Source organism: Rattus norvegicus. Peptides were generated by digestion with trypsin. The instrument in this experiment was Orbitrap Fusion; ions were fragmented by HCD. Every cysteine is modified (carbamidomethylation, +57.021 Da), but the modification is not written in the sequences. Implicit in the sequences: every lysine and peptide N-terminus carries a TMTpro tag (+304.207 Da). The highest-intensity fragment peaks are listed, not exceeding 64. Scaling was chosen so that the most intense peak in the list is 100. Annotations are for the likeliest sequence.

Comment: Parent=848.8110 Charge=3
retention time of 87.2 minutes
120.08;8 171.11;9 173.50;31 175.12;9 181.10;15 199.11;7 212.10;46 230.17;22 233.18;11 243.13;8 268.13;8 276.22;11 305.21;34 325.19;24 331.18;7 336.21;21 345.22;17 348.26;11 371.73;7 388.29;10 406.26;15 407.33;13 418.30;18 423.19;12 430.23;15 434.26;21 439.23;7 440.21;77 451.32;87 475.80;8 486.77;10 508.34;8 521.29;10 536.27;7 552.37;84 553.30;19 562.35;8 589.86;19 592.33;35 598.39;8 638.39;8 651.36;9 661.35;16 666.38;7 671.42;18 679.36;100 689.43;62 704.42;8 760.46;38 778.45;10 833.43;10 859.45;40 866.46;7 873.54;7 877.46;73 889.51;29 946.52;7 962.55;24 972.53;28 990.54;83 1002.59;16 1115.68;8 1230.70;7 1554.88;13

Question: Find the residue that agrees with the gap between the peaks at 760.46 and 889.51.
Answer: With a residue mass of 129.04, glutamate (E) matches the gap of 129.05.

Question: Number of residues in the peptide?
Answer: It contains 18 residues.

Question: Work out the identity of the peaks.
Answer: PT-CO internal (171.11) | PT-H2O internal (181.10) | PT internal (199.11) | PN internal (212.10) | LE internal (243.13) | tag ion (305.21) | IPN internal (325.19) | y3-H2O 2+ (336.21) | y3 2+ (345.22) | y4-H2O 2+ (371.73) | a1 (406.26) | b1 (434.26) | PNLD internal (440.21) | y1 (451.32) | b2 (521.29) | y2 (552.37) | PNLDL internal (553.30) | b3 (592.33) | a4 (651.36) | b4-H2O (661.35) | PNLDLL internal (666.38) | y3-H2O (671.42) | b4 (679.36) | y3 (689.43) | y4 (760.46) | b6-H2O (859.45) | b6 (877.46) | y5 (889.51) | a7 (962.55) | b7-H2O (972.53) | b7 (990.54) | y6 (1002.59) | y7 (1115.68) | y8 (1230.70) | y11 (1554.88)

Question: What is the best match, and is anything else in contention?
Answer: ESASPTIPNLDLLEAHTK - 0.99

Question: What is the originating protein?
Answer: Lysine-specific demethylase PHF2 (Phf2, A0A8I5ZVJ1), residues 761 to 778; the same sequence is also encoded elsewhere (other genes: 1).

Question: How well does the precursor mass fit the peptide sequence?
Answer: The theoretical m/z is 848.8103, which gives an error of +0.8 ppm.